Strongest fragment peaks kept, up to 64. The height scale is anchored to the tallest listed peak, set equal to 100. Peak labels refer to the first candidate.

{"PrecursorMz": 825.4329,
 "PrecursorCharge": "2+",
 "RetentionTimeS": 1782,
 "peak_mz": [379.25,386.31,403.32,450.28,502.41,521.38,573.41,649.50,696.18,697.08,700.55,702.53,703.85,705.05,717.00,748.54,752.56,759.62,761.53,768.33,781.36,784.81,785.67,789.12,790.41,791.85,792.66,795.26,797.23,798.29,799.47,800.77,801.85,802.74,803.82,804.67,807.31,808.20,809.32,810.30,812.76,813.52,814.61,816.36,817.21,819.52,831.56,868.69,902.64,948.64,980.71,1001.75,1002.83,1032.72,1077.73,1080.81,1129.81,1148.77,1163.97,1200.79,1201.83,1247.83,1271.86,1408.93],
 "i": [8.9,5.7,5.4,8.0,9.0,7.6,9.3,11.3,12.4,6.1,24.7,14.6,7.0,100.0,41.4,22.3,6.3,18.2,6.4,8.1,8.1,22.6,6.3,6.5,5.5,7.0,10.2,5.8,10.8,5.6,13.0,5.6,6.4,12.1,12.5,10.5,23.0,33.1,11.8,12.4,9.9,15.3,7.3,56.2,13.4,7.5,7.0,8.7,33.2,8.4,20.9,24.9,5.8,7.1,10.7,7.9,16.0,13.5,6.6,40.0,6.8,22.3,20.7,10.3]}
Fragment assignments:
- y13++, 705.05
- precursor-H2O++, 816.36
- y11, 1200.79
- y8, 902.64
- y9, 1001.75
- b12, 1247.83
- b7, 748.54
- y12, 1271.86
- y10, 1129.81
- y6, 702.53
- b11, 1148.77
- y13-H2O++, 696.18
- b6, 649.50
- b10, 1077.73
- y13, 1408.93
- y5, 573.41
- y4, 502.41
- b3, 379.25
- b9, 948.64
- b4, 450.28
- b5, 521.38
- b8, 819.52
- y7, 831.56
- y11 iso1, 1201.83
- b14++, 752.56
- y9 iso1, 1002.83
- y3-NH3, 386.31
- y3, 403.32
Top candidate: LQHAAQVAEEAVQQK
Confidence: near certain
Modified residues: none | Theoretical neutral mass: 1648.8533 Da | Mass error: -1.2 ppm | Share of listed intensity explained: 53% | Backbone bonds with an ion: 12 of 14 | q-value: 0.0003 | From protein: Coiled-coil domain-containing protein 177 (Ccdc177, Q3UHB8) | Residues: 595-609 | Organism: Mus musculus | Measured neutral mass: 1648.851 Da

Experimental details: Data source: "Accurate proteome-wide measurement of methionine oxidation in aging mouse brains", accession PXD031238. In terms of species, the sample is from Mus musculus. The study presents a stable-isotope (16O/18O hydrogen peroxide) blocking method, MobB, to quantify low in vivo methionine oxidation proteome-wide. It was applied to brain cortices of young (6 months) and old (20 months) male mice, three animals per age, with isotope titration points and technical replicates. Conditions of this sample: strain: C57BL/6; material: brain cortex. Digest: trypsin. Instrument: Orbitrap Fusion Lumos (fragmentation by CID). The fragment scans are low resolution (about ±0.5 m/z).